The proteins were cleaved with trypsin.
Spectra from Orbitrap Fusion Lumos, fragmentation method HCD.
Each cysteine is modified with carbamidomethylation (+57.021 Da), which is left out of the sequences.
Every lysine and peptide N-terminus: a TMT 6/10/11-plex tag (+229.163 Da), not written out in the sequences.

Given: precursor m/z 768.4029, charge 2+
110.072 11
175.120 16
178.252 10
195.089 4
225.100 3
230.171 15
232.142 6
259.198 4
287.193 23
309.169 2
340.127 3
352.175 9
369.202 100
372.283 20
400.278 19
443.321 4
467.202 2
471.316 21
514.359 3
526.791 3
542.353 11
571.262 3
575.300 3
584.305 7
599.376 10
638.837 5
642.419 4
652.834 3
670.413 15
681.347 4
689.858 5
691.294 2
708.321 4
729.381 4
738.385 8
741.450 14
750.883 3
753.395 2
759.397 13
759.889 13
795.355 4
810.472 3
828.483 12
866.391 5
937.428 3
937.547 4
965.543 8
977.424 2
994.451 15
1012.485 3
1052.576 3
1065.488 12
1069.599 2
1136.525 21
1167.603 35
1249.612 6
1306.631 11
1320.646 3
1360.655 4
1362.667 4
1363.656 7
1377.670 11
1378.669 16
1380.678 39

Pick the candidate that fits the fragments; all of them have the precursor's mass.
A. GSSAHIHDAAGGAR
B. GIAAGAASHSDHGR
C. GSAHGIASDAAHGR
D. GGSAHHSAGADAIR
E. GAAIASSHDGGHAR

B

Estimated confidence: 0.99
Ion assignments:
y3: 369.202
b11: 1167.603
b1: 287.193
b3: 471.316
y12: 1136.525
a2: 372.283
b2: 400.278
y1: 175.120
y10: 994.451
whole tag: 230.171
b6: 670.413
b7: 741.450
precursor-H2O²⁺: 759.397
precursor-NH3²⁺: 759.889
b8: 828.483
y11: 1065.488
b4: 542.353
H immonium: 110.072
b5: 599.376
y3-NH3: 352.175
b9: 965.543
b11²⁺: 584.305
y2: 232.142
y13: 1249.612
y8: 866.391
a6: 642.419
y6: 708.321
a1: 259.198
a3: 443.321
a9: 937.547
internal HG: 195.089
y7: 795.355
b13²⁺: 681.347
a4: 514.359
b10: 1052.576
y5: 571.262
b8-H2O: 810.472
b12²⁺: 652.834
b10²⁺: 526.791
internal HSD: 340.127
y9: 937.428
b11-H2O²⁺: 575.300
internal SH: 225.100
y6-NH3: 691.294
y4-NH3: 467.202
y10-NH3: 977.424